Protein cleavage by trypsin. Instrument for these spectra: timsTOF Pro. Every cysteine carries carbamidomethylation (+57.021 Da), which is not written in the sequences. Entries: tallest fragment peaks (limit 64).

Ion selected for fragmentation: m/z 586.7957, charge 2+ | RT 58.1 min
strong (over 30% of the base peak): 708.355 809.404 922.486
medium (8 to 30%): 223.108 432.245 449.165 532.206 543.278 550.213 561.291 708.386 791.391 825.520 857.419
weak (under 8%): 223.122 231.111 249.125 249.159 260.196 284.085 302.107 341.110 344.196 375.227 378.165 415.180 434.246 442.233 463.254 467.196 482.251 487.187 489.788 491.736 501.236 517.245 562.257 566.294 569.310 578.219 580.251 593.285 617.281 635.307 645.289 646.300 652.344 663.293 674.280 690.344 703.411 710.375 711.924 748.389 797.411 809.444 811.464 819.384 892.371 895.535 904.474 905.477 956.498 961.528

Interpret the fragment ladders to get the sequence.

The neutral mass of the precursor (m/z 586.7957, 2+) is 1171.577 Da.

y ions: C-terminus first, starting mass water plus a proton (19.018):
y2 260.196: +241.178 = a gap (could be K + L/I, in either order)
y3 375.227: +115.031 = D
y4 432.245: +57.018 = G
y5 561.291: +129.046 = E
y6 708.355: +147.064 = F
y7 809.404: +101.049 = T
y8 922.486: +113.082 = L/I
Mass difference, last y ion to MH+: 250.10 = a gap (could be S + Y, in either order)

Partial sequence: <250.10>LTFEGD<241.178>. Leu and Ile weigh the same, so both are written L.

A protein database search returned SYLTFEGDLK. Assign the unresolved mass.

250.10 Da is SY, whose residues add up to 250.095.
241.178 Da is LK, whose residues add up to 241.179.
The whole peptide comes to 1171.576 Da, against 1171.577 measured.

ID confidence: 99%
Peak labels:
260.196 → y2
375.227 → y3
432.245 → y4
561.291 → y5
708.355 → y6
809.404 → y7
922.486 → y8
543.278 → y9^2+
690.344 → y6-18
791.391 → y7-18
904.474 → y8-18
223.108 → a2
231.111 → int(TF-18)
249.125 → int(TF)
378.165 → int(TFE)
415.180 → int(EGDL)
449.165 → int(FEGD)
905.477 → y8-18 isotope